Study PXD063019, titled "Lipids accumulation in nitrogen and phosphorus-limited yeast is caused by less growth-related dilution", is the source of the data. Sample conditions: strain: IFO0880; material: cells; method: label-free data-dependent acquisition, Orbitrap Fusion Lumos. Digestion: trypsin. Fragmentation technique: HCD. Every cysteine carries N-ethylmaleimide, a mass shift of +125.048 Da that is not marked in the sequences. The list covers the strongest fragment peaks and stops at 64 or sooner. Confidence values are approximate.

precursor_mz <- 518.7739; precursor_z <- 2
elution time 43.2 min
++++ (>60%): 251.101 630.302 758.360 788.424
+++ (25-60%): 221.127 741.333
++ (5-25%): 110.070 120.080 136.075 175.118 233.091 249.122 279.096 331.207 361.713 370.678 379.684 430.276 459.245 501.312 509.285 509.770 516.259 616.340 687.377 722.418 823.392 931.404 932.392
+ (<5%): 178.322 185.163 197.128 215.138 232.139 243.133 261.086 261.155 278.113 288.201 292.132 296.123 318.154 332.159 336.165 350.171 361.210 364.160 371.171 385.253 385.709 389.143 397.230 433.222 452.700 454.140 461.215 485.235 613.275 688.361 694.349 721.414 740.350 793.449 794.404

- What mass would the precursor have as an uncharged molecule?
  1035.533 Da, obtained as 2 × (m/z − 1.00728).

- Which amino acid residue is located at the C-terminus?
  Arginine (R)

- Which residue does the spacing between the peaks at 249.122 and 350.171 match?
  Taking the difference yields 101.049, in agreement with threonine (T), residue mass 101.048.

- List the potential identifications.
  TFTADAVVGR
Chance of being right: 0.99

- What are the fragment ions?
  120.08 is Imm-F | 175.12 is y(1) | 221.13 is a(2) | 232.14 is y(2) | 249.12 is b(2) | 331.21 is y(3) | 332.16 is b(3)-18 | 350.17 is b(3) | 385.71 is y(8)-18^2 | 430.28 is y(4) | 459.25 is y(9)-18^2 | 501.31 is y(5) | 509.77 is parent-18^2 | 616.34 is y(6) | 687.38 is y(7) | 788.42 is y(8)

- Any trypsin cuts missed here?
  Count: 0.